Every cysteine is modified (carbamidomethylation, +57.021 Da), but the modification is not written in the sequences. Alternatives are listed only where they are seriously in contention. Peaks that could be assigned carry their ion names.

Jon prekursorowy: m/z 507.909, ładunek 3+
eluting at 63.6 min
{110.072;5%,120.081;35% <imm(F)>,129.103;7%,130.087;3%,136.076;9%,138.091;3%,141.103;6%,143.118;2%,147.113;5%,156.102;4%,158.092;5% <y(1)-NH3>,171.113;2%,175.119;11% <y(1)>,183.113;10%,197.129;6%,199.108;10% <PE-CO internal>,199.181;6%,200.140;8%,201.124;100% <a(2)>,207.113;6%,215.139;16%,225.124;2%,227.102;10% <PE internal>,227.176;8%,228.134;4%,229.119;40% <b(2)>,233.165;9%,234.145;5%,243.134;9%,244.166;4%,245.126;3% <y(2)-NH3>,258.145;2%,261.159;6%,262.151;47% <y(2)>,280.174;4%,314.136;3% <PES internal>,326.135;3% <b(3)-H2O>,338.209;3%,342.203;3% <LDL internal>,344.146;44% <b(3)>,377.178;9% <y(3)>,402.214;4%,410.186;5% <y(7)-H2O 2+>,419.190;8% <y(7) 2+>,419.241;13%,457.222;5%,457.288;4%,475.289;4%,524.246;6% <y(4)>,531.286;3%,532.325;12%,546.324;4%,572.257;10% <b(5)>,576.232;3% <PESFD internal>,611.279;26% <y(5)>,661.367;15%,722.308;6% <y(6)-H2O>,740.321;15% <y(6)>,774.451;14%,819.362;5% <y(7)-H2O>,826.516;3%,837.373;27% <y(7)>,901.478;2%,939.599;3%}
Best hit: DLDLDIPESFDSR
Probability: 99%
Modifications: none
Matched intensity: 64%
Backbone bonds with an ion: 10 of 12
Neutral mass: 1520.705 Da
Order not shown by the fragments: D1-L2, L4-D5
Likely interfering peptide: ELLELPFR (2+), giving b(2) 243.13, y(3) 419.24, y(4) 532.33, y(5) 661.37, y(6) 774.45

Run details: The proteins were cleaved with trypsin. Fragmentation by HCD.